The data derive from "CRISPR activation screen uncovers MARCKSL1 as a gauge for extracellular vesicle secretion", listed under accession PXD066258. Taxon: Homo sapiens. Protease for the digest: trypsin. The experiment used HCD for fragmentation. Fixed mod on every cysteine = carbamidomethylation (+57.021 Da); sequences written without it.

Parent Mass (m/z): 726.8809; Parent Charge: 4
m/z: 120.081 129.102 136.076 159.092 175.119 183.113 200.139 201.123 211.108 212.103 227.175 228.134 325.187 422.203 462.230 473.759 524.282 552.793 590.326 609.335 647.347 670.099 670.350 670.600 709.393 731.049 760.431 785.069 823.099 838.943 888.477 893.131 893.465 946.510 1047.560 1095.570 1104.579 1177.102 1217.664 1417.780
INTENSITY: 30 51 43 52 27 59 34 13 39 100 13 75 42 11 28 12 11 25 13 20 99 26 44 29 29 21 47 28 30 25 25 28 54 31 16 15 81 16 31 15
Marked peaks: 175.119 is y1; 462.230 is y4; 590.326 is y5; 647.347 is y6; 760.431 is y7; 946.510 is y8; 473.759 is y8 2+; 1047.560 is y9; 524.282 is y9 2+; 1104.579 is y10; 552.793 is y10 2+; 1217.664 is y11; 609.335 is y11 2+; 1417.780 is y13; 709.393 is y13 2+; 838.943 is y15 2+; 888.477 is y16 2+; 1095.570 is y20 2+; 1177.102 is y21 2+; 785.069 is y21 3+; 893.131 is y24 3+; 670.099 is y24 4+; 228.134 is b2; 325.187 is b3; 211.108 is b2-NH3; 422.203 is b4-NH3; 200.139 is a2; 183.113 is internal-SL-H2O; 201.123 is internal-SL; 212.103 is internal-NP; 227.175 is internal-LL; 136.076 is immonium Y; 159.092 is immonium W; 670.350 is y24 4+ 13C; 670.600 is y24 4+ 13C2; 893.465 is y24 3+ 13C
Proposed peptides:
1. LNPNLYDNGKVCVSLLGTWIGKGTER [0.99]
Elemental formula: C128H206N36O39S; Precursor mass error: -0.6 ppm; Backbone bonds with an ion: 16 of 25; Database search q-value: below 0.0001; From protein: (E3-independent) E2 ubiquitin-conjugating enzyme (UBE2O, Q9C0C9); Protein positions: 1029-1054; Precursor neutral mass: 2903.494 Da